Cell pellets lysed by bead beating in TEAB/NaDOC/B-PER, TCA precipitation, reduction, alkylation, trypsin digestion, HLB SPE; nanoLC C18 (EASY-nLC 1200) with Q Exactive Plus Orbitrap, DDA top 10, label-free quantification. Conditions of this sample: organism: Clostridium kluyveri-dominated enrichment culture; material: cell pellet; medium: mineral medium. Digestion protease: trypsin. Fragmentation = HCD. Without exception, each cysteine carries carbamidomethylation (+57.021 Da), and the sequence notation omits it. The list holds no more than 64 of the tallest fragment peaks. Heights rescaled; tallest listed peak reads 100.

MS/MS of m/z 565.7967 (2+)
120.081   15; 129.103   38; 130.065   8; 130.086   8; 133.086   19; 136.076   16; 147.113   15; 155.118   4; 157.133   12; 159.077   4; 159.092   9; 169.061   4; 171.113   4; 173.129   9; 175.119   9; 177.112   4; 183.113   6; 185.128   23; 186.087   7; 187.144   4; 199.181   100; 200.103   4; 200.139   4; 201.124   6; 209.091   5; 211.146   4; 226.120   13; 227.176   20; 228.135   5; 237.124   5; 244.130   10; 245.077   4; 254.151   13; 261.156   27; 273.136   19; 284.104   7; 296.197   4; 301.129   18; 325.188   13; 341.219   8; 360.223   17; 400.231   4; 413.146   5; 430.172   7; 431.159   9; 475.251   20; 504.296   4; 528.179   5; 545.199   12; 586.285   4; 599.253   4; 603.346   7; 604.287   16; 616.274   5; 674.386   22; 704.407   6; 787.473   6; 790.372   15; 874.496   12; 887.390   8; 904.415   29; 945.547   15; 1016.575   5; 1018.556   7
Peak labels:
147.113  y1 +K
261.156  y2 +N
360.223  y3 +V
475.251  y4 +D
604.287  y5 +E
790.372  y6 +W
904.415  y7 +N
227.176  b2 +LI
341.219  b3 +N
129.103  y1-H2O
130.086  y1-NH3
244.130  y2-NH3
586.285  y5-H2O
887.390  y7-NH3
199.181  a2
200.139  int(IN-CO)
228.135  int(IN)
245.077  int(ED)
273.136  int(NW-CO)
301.129  int(NW)
413.146  int(WED-H2O)
430.172  int(NWE)
431.159  int(WED)
545.199  int(NWED)
159.092  immonium W
Top hit: LINWEDVNK
Reliability: 0.99
Molecular formula: C51H79N13O16
Theoretical neutral mass: 1129.5768 Da
Mass error: +1.8 ppm
Specificity: one end was not made by the enzyme